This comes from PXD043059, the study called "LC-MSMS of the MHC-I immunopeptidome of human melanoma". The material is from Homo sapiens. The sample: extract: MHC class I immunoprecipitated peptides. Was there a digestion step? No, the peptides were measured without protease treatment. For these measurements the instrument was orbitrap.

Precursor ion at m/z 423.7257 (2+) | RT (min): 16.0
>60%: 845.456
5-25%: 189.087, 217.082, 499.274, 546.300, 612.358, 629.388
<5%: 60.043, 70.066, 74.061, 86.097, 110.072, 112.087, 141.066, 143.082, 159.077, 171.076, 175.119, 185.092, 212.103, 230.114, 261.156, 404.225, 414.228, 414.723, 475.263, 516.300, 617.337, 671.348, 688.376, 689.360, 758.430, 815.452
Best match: GTAAAAATGR
Match confidence: 99%
Competing matches: none found
Modified residues: none | Molecular formula: C33H59N13O13 | Share of listed intensity explained: 17% | Protein: Amyloid beta precursor like protein 2 (APLP2, Q06481) | Residues: 5-14 | Organism: Homo sapiens | Measured neutral mass: 845.437 Da
Identified fragments:
Imm-T: 74.061
Imm-R-NH3: 112.087
b2-H2O: 141.066
b2: 159.077
y1: 175.119
b3-H2O: 212.103
b3: 230.114
y4: 404.225
precursor-H2O^2: 414.723
y5: 475.263
y6: 546.300
y7: 617.337
y8-NH3: 671.348
y8: 688.376